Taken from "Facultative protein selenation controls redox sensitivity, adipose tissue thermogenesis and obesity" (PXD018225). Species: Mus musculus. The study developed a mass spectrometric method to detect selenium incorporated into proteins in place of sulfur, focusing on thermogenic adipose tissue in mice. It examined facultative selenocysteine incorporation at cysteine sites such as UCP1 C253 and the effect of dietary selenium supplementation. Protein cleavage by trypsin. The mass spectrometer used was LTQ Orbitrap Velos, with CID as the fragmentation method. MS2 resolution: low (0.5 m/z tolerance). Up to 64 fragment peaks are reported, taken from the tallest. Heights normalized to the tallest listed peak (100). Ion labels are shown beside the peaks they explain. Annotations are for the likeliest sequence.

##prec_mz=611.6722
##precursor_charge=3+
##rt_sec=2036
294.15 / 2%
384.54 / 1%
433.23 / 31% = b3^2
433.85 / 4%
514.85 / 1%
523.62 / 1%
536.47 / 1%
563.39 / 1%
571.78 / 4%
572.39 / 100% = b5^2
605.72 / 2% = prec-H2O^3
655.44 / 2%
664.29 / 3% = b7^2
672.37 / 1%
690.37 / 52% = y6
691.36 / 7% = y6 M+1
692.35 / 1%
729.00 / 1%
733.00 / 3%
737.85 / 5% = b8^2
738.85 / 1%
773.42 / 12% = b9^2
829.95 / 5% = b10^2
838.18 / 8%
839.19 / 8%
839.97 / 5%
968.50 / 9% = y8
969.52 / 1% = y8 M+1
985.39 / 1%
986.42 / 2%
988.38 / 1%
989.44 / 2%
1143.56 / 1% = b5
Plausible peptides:
1. (+229.16)-K(+229.16)YDYDPSFAIR: confident, 99%
Modified residues: a TMT 6/10/11-plex tag on the N-terminus and a TMT 6/10/11-plex tag on K1
Calculated mass: 1831.9874 Da
Share of listed intensity explained: 81%
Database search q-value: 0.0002
Source protein: 5'-nucleotidase domain containing 2 (Nt5dc2, A0A2I3BR81)
Location: 142-152
Species: Mus musculus
Order not shown by the fragments: K1-D3, Y4-D5, P6-S7